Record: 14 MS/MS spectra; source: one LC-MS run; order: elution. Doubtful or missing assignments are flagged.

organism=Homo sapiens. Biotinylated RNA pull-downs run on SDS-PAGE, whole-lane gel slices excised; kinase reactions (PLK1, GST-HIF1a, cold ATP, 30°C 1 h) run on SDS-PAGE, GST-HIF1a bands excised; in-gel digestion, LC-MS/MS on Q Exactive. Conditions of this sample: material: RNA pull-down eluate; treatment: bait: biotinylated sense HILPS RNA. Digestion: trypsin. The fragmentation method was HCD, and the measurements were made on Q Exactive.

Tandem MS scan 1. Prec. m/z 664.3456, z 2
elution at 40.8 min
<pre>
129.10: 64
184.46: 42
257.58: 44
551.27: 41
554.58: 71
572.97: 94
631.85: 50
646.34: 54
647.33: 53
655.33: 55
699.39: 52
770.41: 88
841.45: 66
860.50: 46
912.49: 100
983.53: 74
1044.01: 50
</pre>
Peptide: ASNAAAAAHTIGGSK via the M+1 peak [good, 90%]
Mods: none
Calculated mass: 1325.6688 Da
Bond coverage: 4 of 14
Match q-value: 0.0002
Source protein: Dual specificity tyrosine-phosphorylation-regulated kinase 2 (DYRK2, Q92630)
Position in protein: 57-71
Organism: Homo sapiens
Observed mass: 1326.677 Da (M+1 peak)
Annotated peaks: y(1)-H2O (129.10) | prec-NH3++ (655.33) | y(8) (770.41) | y(9) (841.45) | y(10) (912.49) | y(11) (983.53)

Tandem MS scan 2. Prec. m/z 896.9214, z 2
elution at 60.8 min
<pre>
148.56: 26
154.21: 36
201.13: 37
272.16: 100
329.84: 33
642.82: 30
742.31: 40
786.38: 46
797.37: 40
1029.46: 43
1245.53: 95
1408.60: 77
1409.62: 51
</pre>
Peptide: TVAIYSEQDTGQMH[Carbamidomethyl]R [speculative, 30%] / TVAIYSEQDTGQM[Carbamidomethyl]HR [speculative, 5%] / other [fair, 65%]
Positional isomers that this scan does not fully resolve.
Observed mass: 1791.828 Da
Annotated peaks for the first candidate: b(2) (201.13) | b(3) (272.16) | y(6) (786.38) | y(8) (1029.46) | y(10) (1245.53) | y(11) (1408.60)

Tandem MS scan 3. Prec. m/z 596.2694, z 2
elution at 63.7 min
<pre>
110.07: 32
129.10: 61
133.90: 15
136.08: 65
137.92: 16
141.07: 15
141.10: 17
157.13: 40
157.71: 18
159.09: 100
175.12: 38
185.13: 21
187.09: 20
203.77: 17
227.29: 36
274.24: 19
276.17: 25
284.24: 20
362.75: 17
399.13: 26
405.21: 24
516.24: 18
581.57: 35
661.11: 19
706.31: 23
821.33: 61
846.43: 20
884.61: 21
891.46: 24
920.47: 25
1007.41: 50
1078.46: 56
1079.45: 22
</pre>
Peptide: IAWDD[Carbamidomethyl]EETR [tentative, 40%] / IAWDDE[Carbamidomethyl]ETR [speculative, 30%] / other [speculative, 30%]
Positional isomers that this scan does not fully resolve.
Observed mass: 1190.524 Da
Annotated peaks for the first candidate: a(2) (157.13) | immonium W (159.09) | y(1) (175.12) | b(2) (185.13) | y(2) (276.17) | y(3) (405.21) | y(4)-H2O (516.24) | y(5) (706.31) | y(6) (821.33) | y(7) (1007.41) | y(8) (1078.46)

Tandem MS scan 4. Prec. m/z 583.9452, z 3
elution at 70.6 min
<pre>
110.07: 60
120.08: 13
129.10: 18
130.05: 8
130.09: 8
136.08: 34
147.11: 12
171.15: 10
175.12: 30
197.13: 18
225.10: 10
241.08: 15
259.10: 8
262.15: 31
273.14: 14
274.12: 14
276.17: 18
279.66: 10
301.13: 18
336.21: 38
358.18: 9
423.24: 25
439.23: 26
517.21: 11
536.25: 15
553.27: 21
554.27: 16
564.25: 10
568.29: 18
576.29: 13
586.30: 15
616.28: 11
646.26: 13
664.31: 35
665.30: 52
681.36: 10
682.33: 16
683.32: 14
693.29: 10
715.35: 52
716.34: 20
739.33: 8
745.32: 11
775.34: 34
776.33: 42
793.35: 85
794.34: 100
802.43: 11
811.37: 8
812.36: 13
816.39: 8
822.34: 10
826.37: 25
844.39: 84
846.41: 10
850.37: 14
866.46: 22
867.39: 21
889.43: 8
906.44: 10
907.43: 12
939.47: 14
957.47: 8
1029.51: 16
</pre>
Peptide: VVHSYEELEE[Dehydrated]NYTR [tentative, 45%] / VVHSYEELE[Dehydrated]ENYTR [tentative, 45%]
Positional isomers that this scan does not fully resolve.
Source protein: Pyruvate carboxylase, mitochondrial (PC, P11498)
Position in protein: 206-219
Organism: Homo sapiens
Observed mass: 1748.814 Da
Annotated peaks for the first candidate: immonium H (110.07) | immonium Y (136.08) | a(2) (171.15) | y(1) (175.12) | internal-HS (225.10) | internal-EE[Dehydrated] (241.08) | internal-EE (259.10) | y(2) (276.17) | b(3) (336.21) | b(6)++ (358.18) | b(4) (423.24) | y(3) (439.23) | internal-HSYE (517.21) | y(4)-NH3 (536.25) | y(4) (553.27) | b(5)-H2O (568.29) | b(5) (586.30) | y(5) (664.31) | b(6) (715.35) | y(6)-H2O (775.34) | y(6) (793.35) | a(7) (816.39) | b(7)-H2O (826.37) | b(7) (844.39) | y(7) (906.44) | b(8) (957.47)

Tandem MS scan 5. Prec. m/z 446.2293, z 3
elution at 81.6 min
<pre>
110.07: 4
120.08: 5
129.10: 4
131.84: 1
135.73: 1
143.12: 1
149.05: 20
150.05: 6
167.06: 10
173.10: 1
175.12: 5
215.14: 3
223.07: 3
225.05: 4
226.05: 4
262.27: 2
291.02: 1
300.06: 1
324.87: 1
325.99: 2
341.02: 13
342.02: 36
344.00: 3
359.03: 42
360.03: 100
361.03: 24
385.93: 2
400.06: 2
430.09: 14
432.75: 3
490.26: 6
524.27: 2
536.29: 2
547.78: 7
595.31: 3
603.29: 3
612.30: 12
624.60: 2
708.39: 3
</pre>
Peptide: IEDDRLAAMFR [good, 90%]
Mods: none
Calculated mass: 1335.6605 Da
Bond coverage: 8 of 10
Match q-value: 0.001
Source protein: Acetyl-CoA carboxylase 1 (ACACA, Q13085)
Position in protein: 1299-1309
Organism: Homo sapiens
Observed mass: 1335.666 Da
Termini: one end was not made by the enzyme
Annotated peaks: immonium F (120.08) | y(1) (175.12) | a(2) (215.14) | y(7)++ (432.75) | y(8)++ (490.26) | y(4) (524.27) | y(9)++ (547.78) | y(5) (595.31) | y(10)-H2O++ (603.29) | y(10)++ (612.30) | y(6) (708.39)

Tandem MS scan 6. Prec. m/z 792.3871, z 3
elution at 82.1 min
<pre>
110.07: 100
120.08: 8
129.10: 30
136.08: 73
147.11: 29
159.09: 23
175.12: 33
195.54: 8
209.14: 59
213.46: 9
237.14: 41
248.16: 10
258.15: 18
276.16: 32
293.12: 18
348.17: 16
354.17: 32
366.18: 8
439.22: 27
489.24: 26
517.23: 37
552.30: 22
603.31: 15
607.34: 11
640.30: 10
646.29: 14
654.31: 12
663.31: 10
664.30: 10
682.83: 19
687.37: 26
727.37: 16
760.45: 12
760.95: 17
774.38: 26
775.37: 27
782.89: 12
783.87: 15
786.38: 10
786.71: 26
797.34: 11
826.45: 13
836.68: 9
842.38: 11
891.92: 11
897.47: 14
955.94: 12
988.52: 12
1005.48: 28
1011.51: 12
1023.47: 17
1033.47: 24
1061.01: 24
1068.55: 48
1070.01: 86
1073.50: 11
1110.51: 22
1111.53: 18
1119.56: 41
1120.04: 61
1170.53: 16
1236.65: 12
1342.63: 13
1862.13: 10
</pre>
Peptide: HVEVQVFGDHHGNAVYLFER and a sodium ion in place of a proton (+21.982 Da), position not fixed by the fragments [good, 90%]
Source protein: Methylcrotonoyl-CoA carboxylase subunit alpha, mitochondrial (MCCC1, Q96RQ3)
Position in protein: 255-274
Organism: Homo sapiens
Observed mass: 2374.139 Da
Annotated peaks: immonium H (110.07) | immonium F (120.08) | immonium Y (136.08) | y(1) (175.12) | a(2) (209.14) | b(2) (237.14) | b(3)-H2O (348.17) | b(3) (366.18) | b(9)++ (517.23) | y(10)++ (603.31) | b(11)++ (654.31) | y(5) (727.37) | prec-H2O+++ (786.38) | prec-NH3+++ (786.71) | y(6) (826.45) | y(14)++ (842.38) | y(15)++ (891.92) | y(7) (897.47) | y(16)++ (955.94) | y(17)++ (1005.48) | y(8) (1011.51) | b(9) (1033.47) | y(18)-H2O++ (1061.01) | y(9) (1068.55) | y(18)++ (1070.01) | y(19)++ (1119.56) | b(10) (1170.53)

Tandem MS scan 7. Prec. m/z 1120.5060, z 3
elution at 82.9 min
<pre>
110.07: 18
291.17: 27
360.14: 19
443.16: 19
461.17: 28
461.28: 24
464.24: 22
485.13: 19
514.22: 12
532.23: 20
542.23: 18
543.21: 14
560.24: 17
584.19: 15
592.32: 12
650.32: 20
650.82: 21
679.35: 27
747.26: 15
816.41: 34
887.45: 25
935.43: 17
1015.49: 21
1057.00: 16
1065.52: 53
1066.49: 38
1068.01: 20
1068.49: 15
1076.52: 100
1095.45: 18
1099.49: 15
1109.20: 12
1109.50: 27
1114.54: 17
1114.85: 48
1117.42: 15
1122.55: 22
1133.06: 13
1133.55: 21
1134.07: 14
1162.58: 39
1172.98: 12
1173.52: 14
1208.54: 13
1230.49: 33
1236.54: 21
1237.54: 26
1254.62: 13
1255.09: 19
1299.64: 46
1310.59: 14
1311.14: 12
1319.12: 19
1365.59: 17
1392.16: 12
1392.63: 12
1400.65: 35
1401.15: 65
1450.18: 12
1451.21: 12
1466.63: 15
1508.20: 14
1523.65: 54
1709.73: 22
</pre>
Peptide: SGNSDVYENEIPGGQYTNLHFQAHSMGLGSK + a sodium ion in place of a proton (+21.982 Da) (site open) [tentative, 40%] / other [tentative, 60%]
Observed mass: 3358.496 Da
Annotated peaks: immonium H (110.07) | y(3) (291.17) | b(5)-H2O (443.16) | b(5) (461.17) | y(5) (461.28) | b(6)-H2O (542.23) | b(6)-NH3 (543.21) | b(6) (560.24) | y(6) (592.32) | y(12)++ (650.32) | y(12)++ isotope (650.82) | y(7) (679.35) | y(8) (816.41) | y(9) (887.45) | y(20)-NH3++ (1057.00) | y(20)++ (1065.52) | b(20)++ (1099.49) | prec-NH3+++ (1114.85) | b(10) (1117.42) | y(11) (1162.58) | b(11) (1230.49) | y(12) (1299.64) | y(24)-NH3++ (1310.59) | y(24)++ (1319.12) | y(25)++ (1400.65) | y(25)++ isotope (1401.15) | y(26)++ (1450.18)

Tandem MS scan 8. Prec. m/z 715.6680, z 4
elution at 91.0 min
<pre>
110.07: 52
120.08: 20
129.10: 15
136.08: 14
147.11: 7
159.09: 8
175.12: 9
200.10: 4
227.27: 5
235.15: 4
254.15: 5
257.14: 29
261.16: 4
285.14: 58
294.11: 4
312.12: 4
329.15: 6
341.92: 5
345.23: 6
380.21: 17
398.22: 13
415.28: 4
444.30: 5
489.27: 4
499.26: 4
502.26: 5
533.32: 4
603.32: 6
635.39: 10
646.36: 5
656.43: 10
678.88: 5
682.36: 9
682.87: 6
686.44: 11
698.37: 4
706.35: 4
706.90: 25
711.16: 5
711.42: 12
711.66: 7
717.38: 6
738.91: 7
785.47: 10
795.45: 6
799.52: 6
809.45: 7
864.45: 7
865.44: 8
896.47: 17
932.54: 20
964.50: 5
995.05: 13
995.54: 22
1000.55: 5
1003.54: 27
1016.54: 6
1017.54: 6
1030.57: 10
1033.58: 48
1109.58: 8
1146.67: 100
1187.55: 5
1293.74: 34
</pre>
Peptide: LGQRTIQVENSHLILTGAGALNKVLGR via the M+1 peak [good, 90%]
Mods: none
Calculated mass: 2857.6250 Da
Bond coverage: 9 of 26
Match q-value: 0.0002
Source protein: Acetyl-CoA carboxylase 1 (ACACA, Q13085)
Position in protein: 1834-1860
Organism: Homo sapiens
Observed mass: 2858.643 Da (M+1 peak)
Annotated peaks: immonium H (110.07) | y(1) (175.12) | y(3) (345.23) | y(4) (444.30) | y(13)++ (635.39) | b(12)++ (682.36) | y(6) (686.44) | prec-NH3++++ (711.16) | prec-NH3++++ isotope (711.42) | b(13)++ (738.91) | b(14)++ (795.45) | y(7) (799.52) | b(19)++ (995.05) | b(20)++ (1030.57)

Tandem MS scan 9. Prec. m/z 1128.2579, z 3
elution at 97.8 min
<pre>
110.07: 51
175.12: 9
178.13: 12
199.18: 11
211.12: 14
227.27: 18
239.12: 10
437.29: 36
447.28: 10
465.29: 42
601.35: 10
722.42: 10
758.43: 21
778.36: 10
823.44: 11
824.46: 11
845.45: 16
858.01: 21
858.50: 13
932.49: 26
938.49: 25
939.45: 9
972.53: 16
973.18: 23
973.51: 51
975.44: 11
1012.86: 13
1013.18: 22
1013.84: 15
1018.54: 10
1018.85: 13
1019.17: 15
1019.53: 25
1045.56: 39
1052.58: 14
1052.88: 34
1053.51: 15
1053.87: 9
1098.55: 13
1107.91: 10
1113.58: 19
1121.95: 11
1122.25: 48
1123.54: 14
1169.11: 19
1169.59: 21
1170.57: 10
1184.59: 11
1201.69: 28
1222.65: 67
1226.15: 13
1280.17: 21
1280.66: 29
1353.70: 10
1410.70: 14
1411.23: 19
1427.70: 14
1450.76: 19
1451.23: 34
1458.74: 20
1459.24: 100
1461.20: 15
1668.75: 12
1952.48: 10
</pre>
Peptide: IITHPNFNGNTLDNDIM[Oxidation]LIK[Carbamidomethyl]LSSPATLNSR [speculative, 15%] / IITHPNFNGNTLDND[Carbamidomethyl]IM[Oxidation]LIKLSSPATLNSR [speculative, 10%] / IITHPNFNGNTLD[Carbamidomethyl]NDIM[Oxidation]LIKLSSPATLNSR [speculative, 10%] / other [fair, 65%]
Positional isomers that this scan does not fully resolve.
Observed mass: 3381.752 Da
Annotated peaks for the first candidate: immonium H (110.07) | y(1) (175.12) | a(2) (199.18) | a(4) (437.29) | b(4)-H2O (447.28) | b(4) (465.29) | y(7) (758.43) | b(7) (823.44) | y(8) (845.45) | y(9) (932.49) | y(17)++ (973.51) | y(10) (1045.56) | prec-H2O+++ (1122.25) | b(20)++ (1169.59) | b(21)++ (1226.15) | y(23)++ (1280.66) | y(25)++ (1411.23) | y(26)-H2O++ (1450.76) | y(26)-NH3++ (1451.23)

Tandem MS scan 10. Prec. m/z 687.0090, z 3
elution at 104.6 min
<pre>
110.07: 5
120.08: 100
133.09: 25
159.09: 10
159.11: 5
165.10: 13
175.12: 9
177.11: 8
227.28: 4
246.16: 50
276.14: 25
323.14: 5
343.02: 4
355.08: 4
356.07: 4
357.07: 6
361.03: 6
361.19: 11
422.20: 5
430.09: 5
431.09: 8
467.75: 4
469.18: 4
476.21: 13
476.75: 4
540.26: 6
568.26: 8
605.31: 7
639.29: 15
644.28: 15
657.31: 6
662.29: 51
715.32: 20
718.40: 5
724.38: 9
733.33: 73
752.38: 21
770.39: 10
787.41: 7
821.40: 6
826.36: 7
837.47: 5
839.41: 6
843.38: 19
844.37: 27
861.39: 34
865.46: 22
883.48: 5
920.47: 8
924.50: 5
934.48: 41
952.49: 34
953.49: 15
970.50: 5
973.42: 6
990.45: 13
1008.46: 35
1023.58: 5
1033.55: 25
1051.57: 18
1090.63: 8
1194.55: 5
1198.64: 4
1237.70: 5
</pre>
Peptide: no peptide assigned
Observed mass: 2058.005 Da

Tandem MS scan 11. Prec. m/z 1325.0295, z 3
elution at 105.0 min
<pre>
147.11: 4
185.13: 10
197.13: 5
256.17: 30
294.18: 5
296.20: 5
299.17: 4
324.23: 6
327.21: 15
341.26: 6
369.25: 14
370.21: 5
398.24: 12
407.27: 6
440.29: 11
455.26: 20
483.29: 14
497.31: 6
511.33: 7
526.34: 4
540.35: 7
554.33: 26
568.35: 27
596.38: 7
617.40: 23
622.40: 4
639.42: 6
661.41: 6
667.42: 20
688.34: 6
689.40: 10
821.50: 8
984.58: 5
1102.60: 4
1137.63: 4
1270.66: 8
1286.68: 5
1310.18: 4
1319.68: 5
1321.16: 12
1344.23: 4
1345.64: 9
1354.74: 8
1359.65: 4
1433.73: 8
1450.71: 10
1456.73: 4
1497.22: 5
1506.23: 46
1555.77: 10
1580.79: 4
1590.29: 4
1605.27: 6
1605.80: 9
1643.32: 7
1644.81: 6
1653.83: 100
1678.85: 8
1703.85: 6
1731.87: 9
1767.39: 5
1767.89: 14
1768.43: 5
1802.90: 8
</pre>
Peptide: AIAIAAGVPVVPGTDAPITSLHEAHEFSNTYGFPIIFK with a sodium ion in place of a proton (+21.982 Da) (unlocalised) [good, 90%]
Source protein: Pyruvate carboxylase, mitochondrial (PC, P11498)
Position in protein: 157-194
Organism: Homo sapiens
Observed mass: 3972.067 Da
Annotated peaks: y(1) (147.11) | b(2) (185.13) | internal-VP (197.13) | b(3) (256.17) | y(2) (294.18) | internal-VPV (296.20) | internal-AAGV (299.17) | internal-PII (324.23) | internal-AIAA (327.21) | a(4) (341.26) | b(4) (369.25) | y(3) (407.27) | b(5) (440.29) | b(6) (511.33) | a(7) (540.35) | b(7) (568.35) | y(5) (617.40) | a(8) (639.42) | b(8) (667.42) | y(7) (821.50) | b(24)++ (1137.63) | b(26)++ (1270.66) | y(11) (1286.68) | y(23)++ (1310.18) | b(15) (1354.74) | y(12) (1433.73) | y(27)-H2O++ (1497.22) | y(27)++ (1506.23) | y(28)++ (1555.77) | b(32)++ (1605.27) | y(30)-H2O++ (1644.81) | y(30)++ (1653.83) | b(33)++ (1678.85) | y(32)++ (1731.87) | y(33)++ (1767.39) | y(33)++ isotope (1767.89) | y(34)++ (1802.90)

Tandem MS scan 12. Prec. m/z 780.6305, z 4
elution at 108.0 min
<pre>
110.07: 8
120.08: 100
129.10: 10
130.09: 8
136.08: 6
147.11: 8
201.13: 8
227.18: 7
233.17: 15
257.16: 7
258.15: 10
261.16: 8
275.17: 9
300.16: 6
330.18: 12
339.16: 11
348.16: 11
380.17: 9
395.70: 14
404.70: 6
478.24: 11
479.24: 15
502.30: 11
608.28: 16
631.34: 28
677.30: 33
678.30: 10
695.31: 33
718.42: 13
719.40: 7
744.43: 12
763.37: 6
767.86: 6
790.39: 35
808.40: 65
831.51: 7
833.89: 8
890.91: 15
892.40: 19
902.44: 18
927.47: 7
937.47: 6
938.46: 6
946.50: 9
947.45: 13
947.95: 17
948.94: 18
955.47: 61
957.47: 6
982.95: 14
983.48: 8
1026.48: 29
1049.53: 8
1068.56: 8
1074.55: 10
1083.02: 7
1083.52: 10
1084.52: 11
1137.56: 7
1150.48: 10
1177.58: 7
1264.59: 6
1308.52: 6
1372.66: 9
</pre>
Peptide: HNQVESIFLSAID[Dehydrated]M[Oxidation]YGHQFC[Carbamidomethyl]IENLQK [good, 85%] / other [speculative, 15%]
Mods: dehydration on D13, oxidation on M14 and carbamidomethylation on C20
Calculated mass: 3118.4641 Da
Bond coverage: 15 of 25
Source protein: Acetyl-CoA carboxylase 1 (ACACA, Q13085)
Position in protein: 1097-1122
Organism: Homo sapiens
Observed mass: 3118.493 Da
Annotated peaks: immonium H (110.07) | immonium F (120.08) | y(1)-H2O (129.10) | y(1)-NH3 (130.09) | immonium Y (136.08) | y(1) (147.11) | internal-SI (201.13) | internal-IF-CO (233.17) | y(2)-H2O (257.16) | y(2)-NH3 (258.15) | internal-IF (261.16) | y(2) (275.17) | b(6)-H2O++ (339.16) | b(6)++ (348.16) | b(3) (380.17) | b(7)-H2O++ (395.70) | b(7)++ (404.70) | b(8)++ (478.24) | b(4) (479.24) | y(4) (502.30) | b(5) (608.28) | y(5) (631.34) | b(6)-H2O (677.30) | b(6)-NH3 (678.30) | b(6) (695.31) | y(6) (744.43) | b(7)-H2O (790.39) | b(7) (808.40) | y(13)-NH3++ (833.89) | y(14)++ (890.91) | a(8) (927.47) | b(8)-H2O (937.47) | b(8)-H2O isotope (938.46) | y(15)++ (947.45) | y(15)++ isotope (947.95) | b(8) (955.47) | y(16)++ (982.95) | y(17)++ (1026.48) | b(9) (1068.56) | y(18)++ (1083.02) | y(18)++ isotope (1083.52) | b(10)-H2O (1137.56)

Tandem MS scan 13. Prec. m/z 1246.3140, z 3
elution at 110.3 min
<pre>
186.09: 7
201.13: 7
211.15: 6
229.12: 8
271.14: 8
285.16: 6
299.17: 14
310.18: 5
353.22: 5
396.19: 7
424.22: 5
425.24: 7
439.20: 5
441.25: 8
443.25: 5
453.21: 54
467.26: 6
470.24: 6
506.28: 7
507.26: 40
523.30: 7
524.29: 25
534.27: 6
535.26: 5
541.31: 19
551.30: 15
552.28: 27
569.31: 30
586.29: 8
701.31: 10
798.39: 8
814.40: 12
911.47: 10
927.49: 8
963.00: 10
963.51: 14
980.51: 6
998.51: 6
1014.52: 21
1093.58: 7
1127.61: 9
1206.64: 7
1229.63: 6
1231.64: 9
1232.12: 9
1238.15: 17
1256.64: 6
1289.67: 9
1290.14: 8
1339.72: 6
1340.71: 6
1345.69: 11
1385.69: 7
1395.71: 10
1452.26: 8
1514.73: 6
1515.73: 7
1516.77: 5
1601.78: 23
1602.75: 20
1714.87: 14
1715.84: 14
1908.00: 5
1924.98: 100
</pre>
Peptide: LGDDEVRTDLKQGLNGVPILSEEELSLLDEFYK via the M+2 peak [fair, 75%] / LGDDEVRTDLKQGLN[Deamidated]GVPILSEEELSLLDEFYK via the M+1 peak [speculative, 15%]
The extra dalton could be deamidation or an isotope peak.
Source protein: Caprin-1 (CAPRIN1, Q14444)
Position in protein: 159-191
Organism: Homo sapiens
Observed mass: 3735.920 Da (M+2 peak)
Annotated peaks for the first candidate: internal-NGV (271.14) | internal-GLN (285.16) | internal-QGL (299.17) | y(2) (310.18) | internal-ILSE (443.25) | y(4) (586.29) | y(5) (701.31) | y(6) (814.40) | y(7) (927.49) | y(16)++ (963.00) | y(16)++ isotope (963.51) | y(8) (1014.52) | y(9) (1127.61) | b(23)-NH3++ (1231.64) | y(22)-H2O++ (1238.15) | y(10) (1256.64) | y(11) (1385.69) | b(26)-H2O++ (1395.71) | b(27)-H2O++ (1452.26) | y(12) (1514.73) | y(12) isotope (1515.73) | y(13) (1601.78) | y(14) (1714.87) | b(18) (1908.00) | y(16) (1924.98)

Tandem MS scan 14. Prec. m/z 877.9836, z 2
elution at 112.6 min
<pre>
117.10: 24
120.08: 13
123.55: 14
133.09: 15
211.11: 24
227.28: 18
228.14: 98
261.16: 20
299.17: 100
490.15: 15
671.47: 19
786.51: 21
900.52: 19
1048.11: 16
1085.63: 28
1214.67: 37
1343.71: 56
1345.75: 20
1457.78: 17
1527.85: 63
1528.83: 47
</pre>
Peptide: VQALEQRNQLLE[Carbamidomethyl]TR [speculative, 20%] / VQALE[Carbamidomethyl]QRNQLLETR [speculative, 15%] / other [fair, 65%]
Positional isomers that this scan does not fully resolve.
Observed mass: 1753.953 Da
Annotated peaks for the first candidate: b(2)-NH3 (211.11) | b(2) (228.14) | b(3) (299.17) | y(9) (1214.67) | y(10) (1343.71) | y(12) (1527.85)